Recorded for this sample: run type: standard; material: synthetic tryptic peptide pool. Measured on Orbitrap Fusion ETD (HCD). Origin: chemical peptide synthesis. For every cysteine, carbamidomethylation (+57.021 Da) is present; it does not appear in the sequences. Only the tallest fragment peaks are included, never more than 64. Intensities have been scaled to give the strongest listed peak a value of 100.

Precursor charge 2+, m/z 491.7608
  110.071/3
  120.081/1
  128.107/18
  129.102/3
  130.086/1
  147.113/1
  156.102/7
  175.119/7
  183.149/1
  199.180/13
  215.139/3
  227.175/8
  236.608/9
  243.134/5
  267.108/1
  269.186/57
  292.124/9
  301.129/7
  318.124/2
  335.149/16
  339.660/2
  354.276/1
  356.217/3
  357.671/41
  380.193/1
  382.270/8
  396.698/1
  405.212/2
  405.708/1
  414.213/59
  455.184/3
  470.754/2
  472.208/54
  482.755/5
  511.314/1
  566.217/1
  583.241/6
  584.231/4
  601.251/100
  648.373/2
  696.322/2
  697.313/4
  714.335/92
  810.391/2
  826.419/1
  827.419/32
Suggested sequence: [Acetyl]-LLLEHCR, probability 0.85 / none of these, probability 0.15
Modifications: acetylation on the N-terminus
Precursor mass error: +0.5 ppm
Matched intensity: 95%
Cleavages seen: 6 of 6
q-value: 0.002
Precursor neutral mass: 981.507 Da
Residues the ladder does not order: none
Matched peaks:
  110.07 immonium H
  128.11 a1
  156.10 b1
  175.12 y1
  199.18 internal LL-CO
  215.14 internal LE-CO
  227.18 internal LL
  243.13 internal LE
  267.11 internal EH
  269.19 b2
  292.12 y4-H2O²⁺
  301.13 y4²⁺
  318.12 y2-NH3
  335.15 y2
  354.28 a3
  356.22 internal LLE
  357.67 y5²⁺
  380.19 internal LEH
  382.27 b3
  405.21 y6-H2O²⁺
  414.21 y6²⁺
  455.18 y3-NH3
  472.21 y3
  482.76 parent-H2O²⁺
  511.31 b4
  583.24 y4-H2O
  601.25 y4
  648.37 b5
  696.32 y5-H2O
  697.31 y5-NH3
  714.34 y5
  810.39 y6-NH3
  827.42 y6